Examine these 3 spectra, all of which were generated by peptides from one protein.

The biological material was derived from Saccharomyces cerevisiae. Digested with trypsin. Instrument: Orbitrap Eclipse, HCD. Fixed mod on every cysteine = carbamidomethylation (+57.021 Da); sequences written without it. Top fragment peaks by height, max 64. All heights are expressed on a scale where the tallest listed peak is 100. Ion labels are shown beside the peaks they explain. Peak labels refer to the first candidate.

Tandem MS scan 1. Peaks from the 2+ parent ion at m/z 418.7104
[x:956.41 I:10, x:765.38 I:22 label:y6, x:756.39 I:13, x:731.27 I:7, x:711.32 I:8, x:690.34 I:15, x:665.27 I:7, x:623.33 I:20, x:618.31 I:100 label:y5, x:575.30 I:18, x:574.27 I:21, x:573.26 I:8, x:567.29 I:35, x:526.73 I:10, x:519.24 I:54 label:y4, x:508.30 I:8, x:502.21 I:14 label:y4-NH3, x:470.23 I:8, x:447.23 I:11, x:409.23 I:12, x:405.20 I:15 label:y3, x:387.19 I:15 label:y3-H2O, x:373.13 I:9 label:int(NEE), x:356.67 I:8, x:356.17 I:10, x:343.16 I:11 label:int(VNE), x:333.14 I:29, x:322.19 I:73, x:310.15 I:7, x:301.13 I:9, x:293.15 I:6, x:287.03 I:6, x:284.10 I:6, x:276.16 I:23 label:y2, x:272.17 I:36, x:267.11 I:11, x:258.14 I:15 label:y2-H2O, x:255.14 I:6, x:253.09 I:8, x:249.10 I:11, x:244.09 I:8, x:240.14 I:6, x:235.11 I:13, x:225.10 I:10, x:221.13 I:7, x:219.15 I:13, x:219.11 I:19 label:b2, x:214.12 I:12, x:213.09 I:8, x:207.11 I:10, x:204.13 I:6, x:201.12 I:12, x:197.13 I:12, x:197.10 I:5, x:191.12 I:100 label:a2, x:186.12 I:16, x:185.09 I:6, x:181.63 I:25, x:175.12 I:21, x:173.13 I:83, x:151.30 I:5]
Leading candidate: AFVNEEK
Match probability: 0.98
Could also be: none

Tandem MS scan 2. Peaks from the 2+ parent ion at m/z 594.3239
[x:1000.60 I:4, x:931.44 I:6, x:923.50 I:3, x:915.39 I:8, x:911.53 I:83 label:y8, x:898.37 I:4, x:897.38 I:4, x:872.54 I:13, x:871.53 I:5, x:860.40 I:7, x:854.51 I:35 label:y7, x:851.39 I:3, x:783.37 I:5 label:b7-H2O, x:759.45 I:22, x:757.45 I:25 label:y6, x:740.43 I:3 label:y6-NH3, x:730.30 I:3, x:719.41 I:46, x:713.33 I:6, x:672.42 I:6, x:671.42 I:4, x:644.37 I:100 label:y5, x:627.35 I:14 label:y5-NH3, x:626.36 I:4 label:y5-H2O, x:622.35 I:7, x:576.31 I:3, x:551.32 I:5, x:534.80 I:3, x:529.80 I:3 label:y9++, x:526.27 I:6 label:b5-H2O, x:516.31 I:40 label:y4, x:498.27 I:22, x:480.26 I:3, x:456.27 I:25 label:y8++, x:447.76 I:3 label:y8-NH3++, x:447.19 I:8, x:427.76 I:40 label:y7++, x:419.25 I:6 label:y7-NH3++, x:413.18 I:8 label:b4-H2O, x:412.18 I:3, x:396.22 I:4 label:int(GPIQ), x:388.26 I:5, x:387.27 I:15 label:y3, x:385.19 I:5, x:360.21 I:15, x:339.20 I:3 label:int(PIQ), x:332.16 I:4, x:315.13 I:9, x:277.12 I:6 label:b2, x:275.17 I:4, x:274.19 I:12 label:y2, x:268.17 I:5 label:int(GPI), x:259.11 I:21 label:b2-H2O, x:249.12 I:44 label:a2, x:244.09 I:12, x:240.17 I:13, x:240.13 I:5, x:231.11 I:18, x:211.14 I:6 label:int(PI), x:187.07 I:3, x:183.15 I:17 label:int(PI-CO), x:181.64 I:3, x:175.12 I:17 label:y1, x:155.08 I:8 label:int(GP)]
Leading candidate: EFGPIQEIVR
Match probability: 0.99
Could also be: none

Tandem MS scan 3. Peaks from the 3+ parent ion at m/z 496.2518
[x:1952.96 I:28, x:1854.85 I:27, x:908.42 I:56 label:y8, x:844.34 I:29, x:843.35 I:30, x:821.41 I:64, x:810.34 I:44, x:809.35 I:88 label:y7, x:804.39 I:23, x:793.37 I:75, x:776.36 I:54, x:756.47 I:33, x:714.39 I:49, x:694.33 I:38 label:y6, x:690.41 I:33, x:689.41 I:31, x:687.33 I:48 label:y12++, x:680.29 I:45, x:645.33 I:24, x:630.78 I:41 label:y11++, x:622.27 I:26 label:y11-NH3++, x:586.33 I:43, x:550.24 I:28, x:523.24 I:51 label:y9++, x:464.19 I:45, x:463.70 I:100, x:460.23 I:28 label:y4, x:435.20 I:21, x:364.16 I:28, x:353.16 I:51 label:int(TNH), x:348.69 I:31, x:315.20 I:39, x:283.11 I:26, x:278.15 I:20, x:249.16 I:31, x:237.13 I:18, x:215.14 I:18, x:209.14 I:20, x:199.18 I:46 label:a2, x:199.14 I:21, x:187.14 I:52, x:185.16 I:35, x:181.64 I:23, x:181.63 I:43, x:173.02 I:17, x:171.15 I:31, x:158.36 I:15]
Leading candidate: IITNHVDSFGNNR
Match probability: 0.99
Could also be: none

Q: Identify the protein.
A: Serine/threonine-protein kinase VPS15 (VPS15, P22219).

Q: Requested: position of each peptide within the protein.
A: IITNHVDSFGNNR (789-801), EFGPIQEIVR (1051-1060), AFVNEEK (1193-1199).

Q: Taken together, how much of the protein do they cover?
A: 30 of 1454 amino acid residues (2%).